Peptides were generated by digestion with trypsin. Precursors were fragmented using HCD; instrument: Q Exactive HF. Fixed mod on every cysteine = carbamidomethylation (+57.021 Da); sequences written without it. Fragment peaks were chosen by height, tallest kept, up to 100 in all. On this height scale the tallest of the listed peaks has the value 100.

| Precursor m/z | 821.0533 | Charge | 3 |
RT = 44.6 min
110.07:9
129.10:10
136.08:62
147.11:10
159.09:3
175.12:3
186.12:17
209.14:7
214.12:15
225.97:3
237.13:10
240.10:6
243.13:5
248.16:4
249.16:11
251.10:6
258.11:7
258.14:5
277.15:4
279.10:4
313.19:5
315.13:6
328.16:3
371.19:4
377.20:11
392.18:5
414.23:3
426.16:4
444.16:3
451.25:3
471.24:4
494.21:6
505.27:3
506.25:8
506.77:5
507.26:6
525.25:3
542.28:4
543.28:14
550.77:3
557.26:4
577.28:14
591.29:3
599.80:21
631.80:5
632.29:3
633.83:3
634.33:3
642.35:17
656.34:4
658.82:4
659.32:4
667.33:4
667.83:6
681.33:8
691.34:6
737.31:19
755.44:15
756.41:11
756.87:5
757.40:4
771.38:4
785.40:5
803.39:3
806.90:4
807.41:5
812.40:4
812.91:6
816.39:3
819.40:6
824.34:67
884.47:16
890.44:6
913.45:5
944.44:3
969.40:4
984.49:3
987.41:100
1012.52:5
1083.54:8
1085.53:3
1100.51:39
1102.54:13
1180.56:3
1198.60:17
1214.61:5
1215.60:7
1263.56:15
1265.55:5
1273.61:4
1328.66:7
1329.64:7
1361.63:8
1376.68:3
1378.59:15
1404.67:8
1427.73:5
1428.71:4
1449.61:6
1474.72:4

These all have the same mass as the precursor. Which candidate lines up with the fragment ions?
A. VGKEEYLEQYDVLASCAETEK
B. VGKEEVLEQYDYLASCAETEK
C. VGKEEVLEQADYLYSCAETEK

Answer: C

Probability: 0.99
Identified fragments:
147.11: y1
377.20: y3
506.25: y4
577.28: y5
737.31: y6
824.34: y7
987.41: y8
494.21: y8++
1263.56: y10
632.29: y10++
1378.59: y11
1449.61: y12
414.23: b4
543.28: b5
642.35: b6
755.44: b7
884.47: b8
1012.52: b9
506.77: b9++
542.28: b10++
1198.60: b11
599.80: b11++
1361.63: b12
681.33: b12++
1474.72: b13
819.40: b14++
258.14: y2-H2O
969.40: y8-H2O
591.29: b11-NH3++
129.10: a2
186.12: int(GK)
240.10: int(EQ-H2O)
243.13: int(LE)
249.16: int(YL-CO)
251.10: int(YS)
258.11: int(EQ)
277.15: int(YL)
279.10: int(DY)
315.13: int(QAD)
371.19: int(LEQ)
392.18: int(DYL)
136.08: immonium Y